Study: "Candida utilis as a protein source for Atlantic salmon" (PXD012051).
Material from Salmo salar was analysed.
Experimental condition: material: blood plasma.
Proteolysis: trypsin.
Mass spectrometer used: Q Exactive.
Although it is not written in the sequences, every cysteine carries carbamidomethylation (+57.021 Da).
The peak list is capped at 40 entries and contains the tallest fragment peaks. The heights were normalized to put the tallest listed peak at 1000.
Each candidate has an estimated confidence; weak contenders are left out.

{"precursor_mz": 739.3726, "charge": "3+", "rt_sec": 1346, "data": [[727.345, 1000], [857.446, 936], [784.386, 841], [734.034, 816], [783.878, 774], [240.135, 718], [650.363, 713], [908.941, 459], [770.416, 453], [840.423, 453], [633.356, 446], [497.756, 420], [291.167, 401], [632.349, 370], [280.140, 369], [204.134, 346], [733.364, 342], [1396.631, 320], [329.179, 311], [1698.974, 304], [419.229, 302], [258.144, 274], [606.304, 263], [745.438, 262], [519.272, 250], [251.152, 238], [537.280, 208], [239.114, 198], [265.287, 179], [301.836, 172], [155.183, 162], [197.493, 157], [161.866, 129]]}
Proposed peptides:
  EKAAHLLGGETDHSHTLQSGK | 99%
PTMs: none
Monoisotopic mass: 2215.0982 Da
Share of listed intensity explained: 84%
Cleavages seen: 14 of 20
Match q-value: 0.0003
Source protein: Fetuin B (fetub, A0A1S3KK24)
Taxon: Salmo salar
Precursor neutral mass: 2215.096 Da
Peak identities: 204.13 is y2; 239.11 is internal HT; 240.14 is b2-H2O; 251.15 is internal HL; 258.14 is b2; 280.14 is internal AAH; 291.17 is y3; 329.18 is b3; 419.23 is y4; 497.76 is y9^2; 519.27 is b5-H2O; 537.28 is b5; 632.35 is b6-H2O; 633.36 is y6; 650.36 is b6; 727.35 is y14^2; 733.36 is parent-H2O^3; 745.44 is b7-H2O; 770.42 is y7; 783.88 is y15^2; 784.39 is y15^2+i; 840.42 is y16^2; 857.45 is y8; 908.94 is y17^2; 1396.63 is y13